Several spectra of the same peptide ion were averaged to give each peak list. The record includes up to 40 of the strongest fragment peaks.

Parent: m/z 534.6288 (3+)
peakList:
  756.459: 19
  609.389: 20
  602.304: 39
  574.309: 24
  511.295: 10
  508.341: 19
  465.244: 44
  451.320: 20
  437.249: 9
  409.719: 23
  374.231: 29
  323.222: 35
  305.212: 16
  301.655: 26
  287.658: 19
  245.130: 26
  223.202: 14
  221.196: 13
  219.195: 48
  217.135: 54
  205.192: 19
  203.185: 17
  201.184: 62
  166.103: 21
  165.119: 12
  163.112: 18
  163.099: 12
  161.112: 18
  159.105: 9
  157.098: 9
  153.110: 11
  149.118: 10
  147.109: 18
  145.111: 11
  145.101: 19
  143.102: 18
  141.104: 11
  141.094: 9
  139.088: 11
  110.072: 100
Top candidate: (itraq8)-C(cam)HPFFTGK(itraq8)
Estimated probability: 0.99
Modified residues: an iTRAQ 8-plex tag on the N-terminus, carbamidomethylation on C1 and an iTRAQ 8-plex tag on K8; Calculated monoisotopic mass: 1600.8645 Da; Share of listed intensity explained: 37%; Species: Escherichia coli; Order not fixed by the main ion series: P3-F4
Peaks accounted for: 451.320 y1, 508.341 y2, 609.389 y3, 756.459 y4, 465.244 b1, 602.304 b2, 301.655 b2^2, 437.249 a1, 574.309 a2, 110.072 immonium H, 305.212 cleaved tag

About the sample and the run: The sample material stems from Escherichia coli. The peptide ions were fragmented by HCD.